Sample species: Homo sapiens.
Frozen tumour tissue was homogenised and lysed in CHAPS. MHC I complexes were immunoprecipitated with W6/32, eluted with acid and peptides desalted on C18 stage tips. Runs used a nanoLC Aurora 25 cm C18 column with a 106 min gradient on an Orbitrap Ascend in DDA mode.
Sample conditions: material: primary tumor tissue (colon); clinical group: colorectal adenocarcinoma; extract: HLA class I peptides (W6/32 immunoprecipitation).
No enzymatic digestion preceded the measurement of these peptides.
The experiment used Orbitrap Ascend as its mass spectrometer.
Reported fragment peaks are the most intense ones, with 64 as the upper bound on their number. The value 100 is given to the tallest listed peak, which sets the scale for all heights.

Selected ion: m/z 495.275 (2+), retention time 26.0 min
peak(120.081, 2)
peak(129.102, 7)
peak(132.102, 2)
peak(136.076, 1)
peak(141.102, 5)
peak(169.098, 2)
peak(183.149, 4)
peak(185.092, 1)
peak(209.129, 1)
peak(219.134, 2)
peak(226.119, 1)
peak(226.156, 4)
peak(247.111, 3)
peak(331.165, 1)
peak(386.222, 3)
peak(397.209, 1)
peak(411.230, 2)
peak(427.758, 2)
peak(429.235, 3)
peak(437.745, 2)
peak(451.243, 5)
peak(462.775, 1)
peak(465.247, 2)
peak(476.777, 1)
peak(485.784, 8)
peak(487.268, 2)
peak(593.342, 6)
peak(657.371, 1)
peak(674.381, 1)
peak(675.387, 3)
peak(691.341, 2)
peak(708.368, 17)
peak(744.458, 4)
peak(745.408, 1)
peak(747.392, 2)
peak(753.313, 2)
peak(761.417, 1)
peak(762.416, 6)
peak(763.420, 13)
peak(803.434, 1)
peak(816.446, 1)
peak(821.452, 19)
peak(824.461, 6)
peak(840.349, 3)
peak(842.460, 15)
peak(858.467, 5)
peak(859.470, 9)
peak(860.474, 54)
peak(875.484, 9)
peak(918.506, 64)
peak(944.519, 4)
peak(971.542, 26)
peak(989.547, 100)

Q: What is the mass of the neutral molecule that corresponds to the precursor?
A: It comes to 988.535 Da, via (m/z − 1.00728) × 2.

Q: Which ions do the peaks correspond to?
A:
120.081: imm(F)
141.102: a2+
169.098: b2+
397.209: b4+
411.230: y7++
451.243: y8-NH3++
465.247: y4+
593.342: y5+
691.341: y6-NH3+
708.368: y6+
821.452: y7+
824.461: b8+
918.506: y8+
989.547: p+

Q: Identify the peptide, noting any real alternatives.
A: APIDKKGNF
Probability: 99%

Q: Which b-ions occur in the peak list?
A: b2, b4 and b8.

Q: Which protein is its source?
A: Myosin regulatory light polypeptide 9 (MYL9, P24844), residues 146 to 154 (not unique: other genes encoding it, 2).

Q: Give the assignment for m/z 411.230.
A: m/z 411.230 = y7++; the last 7 residues (IDKKGNF), charge 2+.